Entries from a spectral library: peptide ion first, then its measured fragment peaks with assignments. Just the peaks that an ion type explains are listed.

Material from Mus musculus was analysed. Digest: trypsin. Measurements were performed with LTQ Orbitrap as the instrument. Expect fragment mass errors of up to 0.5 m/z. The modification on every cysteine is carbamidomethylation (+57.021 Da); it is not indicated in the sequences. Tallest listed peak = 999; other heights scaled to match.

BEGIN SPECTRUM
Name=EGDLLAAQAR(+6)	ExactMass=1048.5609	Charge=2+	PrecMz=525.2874
181.15/139 y1+
252.22/227 y2+
284.11/50 b3-H2O+
302.27/70 b3+
363.20/52 y3-NH3+
380.33/559 y3+
381.25/24 y3+ iso1
387.21/80 a4+
397.07/289 b4-H2O+
398.06/33 b4-H2O+ iso1
451.36/999 y4+
452.39/24 y4+ iso1
500.33/111 a5+
505.31/311 y5-NH3+
516.33/275 precursor-H2O++
599.28/235 b6+
600.39/24 b6+ iso1
635.40/701 y6+
636.37/65 y6+ iso1
670.37/132 b7+
671.43/21 b7+ iso1
748.64/138 y7+
770.48/21 a8+
780.48/40 b8-H2O+
798.44/61 b8+
863.61/43 y8+
END SPECTRUM
Confidence in the match: 0.99

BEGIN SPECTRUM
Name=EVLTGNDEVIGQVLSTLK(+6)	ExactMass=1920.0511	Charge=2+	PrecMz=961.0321
367.33/67 y3+
425.31/53 b4-H2O+
454.31/276 y4+
567.44/160 y5+
666.57/223 y6+
711.38/53 b7-H2O+
712.47/54 b7-NH3+
729.39/118 b7+
781.59/48 y15-H2O++
790.62/360 y15++
794.46/115 y7+
840.40/95 b8-H2O+
847.31/527 y16++
851.57/999 y8+
852.60/215 y8+ iso1
858.37/53 b8+
939.43/276 b9-H2O+
940.36/140 b9-H2O+ iso1
952.15/64 precursor-H2O++
964.66/58 y9+
1052.43/223 b10-H2O+
1053.48/161 b10-H2O+ iso1
1063.57/207 y10+
1064.76/72 y10+ iso1
1070.50/211 b10+
1071.54/58 b10+ iso1
1192.86/140 y11+
1193.73/44 y11+ iso1
1255.56/92 b12+
1307.97/105 y12+
1336.65/120 b13-H2O+
1354.74/106 b13+
1421.83/64 y13+
1467.63/200 b14+
1468.76/128 b14+ iso1
1478.90/204 y14+
1479.92/81 y14+ iso1
1554.87/51 b15+
1579.81/88 y15+
END SPECTRUM
Confidence in the match: 0.99

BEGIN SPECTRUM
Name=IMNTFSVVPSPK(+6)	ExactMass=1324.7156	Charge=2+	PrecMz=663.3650
245.13/84 b2+
359.21/79 b3+
434.30/526 y4+
435.33/45 y4+ iso1
460.19/76 b4+
532.44/185 y10-H2O++
533.39/451 y5+
541.58/89 y10++
589.21/123 b5-H2O+
607.16/233 b5+ or y11++
632.35/121 y6+
633.39/45 y6+ iso1
654.23/999 precursor-H2O++
719.41/496 y7+
720.34/76 y7+ iso1
775.39/87 b7-H2O+
776.28/194 b7-NH3+
793.24/48 b7+
866.50/228 y8+
892.32/292 b8+
893.34/78 b8+ iso1
967.52/112 y9+
989.51/56 b9+
1076.48/44 b10+
1081.55/325 y10+
1082.45/55 y10+ iso1
END SPECTRUM
Confidence in the match: 0.99

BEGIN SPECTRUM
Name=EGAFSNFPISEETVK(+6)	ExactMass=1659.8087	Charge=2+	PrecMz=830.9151
387.10/59 b4-H2O+
482.32/74 y4+
589.22/93 b6-NH3+
698.18/292 y6+
702.24/269 y12++
753.32/38 b7+
890.27/33 y8-H2O+
908.33/999 y8+
909.31/65 y8+ iso1
963.22/80 b9+
1055.40/329 y9+
1056.55/71 y9+ iso1
1162.42/61 b11-NH3+
1169.60/115 y10+
1256.35/123 y11+
1403.48/73 y12+
END SPECTRUM
Confidence in the match: 0.99